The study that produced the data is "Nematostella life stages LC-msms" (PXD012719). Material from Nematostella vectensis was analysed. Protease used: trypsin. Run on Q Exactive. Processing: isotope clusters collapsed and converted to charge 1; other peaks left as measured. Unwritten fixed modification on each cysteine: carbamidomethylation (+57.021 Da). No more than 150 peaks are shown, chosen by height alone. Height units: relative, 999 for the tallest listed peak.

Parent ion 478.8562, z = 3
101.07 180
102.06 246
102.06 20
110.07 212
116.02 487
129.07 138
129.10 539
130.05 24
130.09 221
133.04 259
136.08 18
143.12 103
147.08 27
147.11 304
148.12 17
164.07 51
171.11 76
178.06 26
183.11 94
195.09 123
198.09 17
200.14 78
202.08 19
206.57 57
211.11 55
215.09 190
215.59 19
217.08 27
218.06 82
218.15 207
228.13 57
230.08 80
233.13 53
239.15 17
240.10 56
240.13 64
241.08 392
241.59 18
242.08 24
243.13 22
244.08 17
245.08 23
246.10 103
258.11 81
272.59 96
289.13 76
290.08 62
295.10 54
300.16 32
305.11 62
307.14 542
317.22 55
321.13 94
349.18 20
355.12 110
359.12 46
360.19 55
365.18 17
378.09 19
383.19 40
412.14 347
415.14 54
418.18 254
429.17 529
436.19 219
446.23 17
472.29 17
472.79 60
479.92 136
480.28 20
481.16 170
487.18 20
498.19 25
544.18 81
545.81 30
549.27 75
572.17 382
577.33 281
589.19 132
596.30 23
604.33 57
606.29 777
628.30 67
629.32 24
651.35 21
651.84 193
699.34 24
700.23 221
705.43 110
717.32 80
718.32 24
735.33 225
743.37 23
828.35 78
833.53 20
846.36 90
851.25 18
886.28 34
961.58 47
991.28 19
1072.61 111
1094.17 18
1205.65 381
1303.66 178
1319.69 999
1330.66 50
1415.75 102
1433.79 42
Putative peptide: HGCGCQEGLECK
Conf.: 0.99
Mods: only the fixed ones
Formula: C54H87N19O21S3
Theoretical neutral mass: 1433.5486 Da
Intensity explained: 44%
Backbone bonds with an ion: 10 of 11
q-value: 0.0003
Source protein: Uncharacterized protein (NEMVEDRAFT_v1g199838, A7RNS9)
Location: 64-75
Protein's organism: Nematostella vectensis
Precursor neutral mass: 1433.547 Da
Matched peaks: 101.07 = immonium Q, 102.06 = immonium E, 110.07 = immonium H, 129.10 = y1-18, 130.09 = y1-17, 133.04 = immonium C(cam), 147.11 = y1, 148.12 = y1 M+1, 178.06 = b3^2, 195.09 = b2, 206.57 = b4^2, 289.13 = y2-18, 300.16 = internal EGL, 307.14 = y2, 355.12 = b3, 378.09 = internal CGC, 412.14 = b4, 415.14 = b7^2, 418.18 = y3-18, 436.19 = y3, 544.18 = a5, 549.27 = y4, 572.17 = b5, 606.29 = y5, 700.23 = b6, 717.32 = y6-18, 735.33 = y6, 846.36 = y7-17